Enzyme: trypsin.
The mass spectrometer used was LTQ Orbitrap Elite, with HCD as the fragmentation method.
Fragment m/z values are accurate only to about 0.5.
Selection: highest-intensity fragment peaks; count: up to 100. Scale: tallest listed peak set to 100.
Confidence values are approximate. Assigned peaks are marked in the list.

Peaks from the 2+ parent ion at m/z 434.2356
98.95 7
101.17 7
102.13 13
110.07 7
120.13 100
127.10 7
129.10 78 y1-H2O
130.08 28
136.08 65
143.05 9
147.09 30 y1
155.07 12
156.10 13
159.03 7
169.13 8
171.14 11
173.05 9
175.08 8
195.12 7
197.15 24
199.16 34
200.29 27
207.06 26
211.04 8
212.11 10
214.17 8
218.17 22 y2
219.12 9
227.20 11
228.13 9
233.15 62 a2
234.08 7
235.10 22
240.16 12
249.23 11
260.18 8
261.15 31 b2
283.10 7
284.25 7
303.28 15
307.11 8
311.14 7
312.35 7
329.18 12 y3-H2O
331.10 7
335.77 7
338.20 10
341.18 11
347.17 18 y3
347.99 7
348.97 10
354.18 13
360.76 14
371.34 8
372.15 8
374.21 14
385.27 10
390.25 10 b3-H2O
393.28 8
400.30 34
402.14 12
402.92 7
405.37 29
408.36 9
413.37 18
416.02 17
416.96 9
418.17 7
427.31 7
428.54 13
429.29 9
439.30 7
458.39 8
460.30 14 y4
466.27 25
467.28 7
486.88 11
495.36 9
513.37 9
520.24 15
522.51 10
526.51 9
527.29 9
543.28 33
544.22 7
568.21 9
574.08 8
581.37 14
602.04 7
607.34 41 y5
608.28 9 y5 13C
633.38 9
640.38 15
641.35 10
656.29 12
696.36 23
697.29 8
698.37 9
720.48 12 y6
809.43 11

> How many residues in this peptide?
Residue count: 7.

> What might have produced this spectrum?
FLM[+15.9949]IEAK - very strong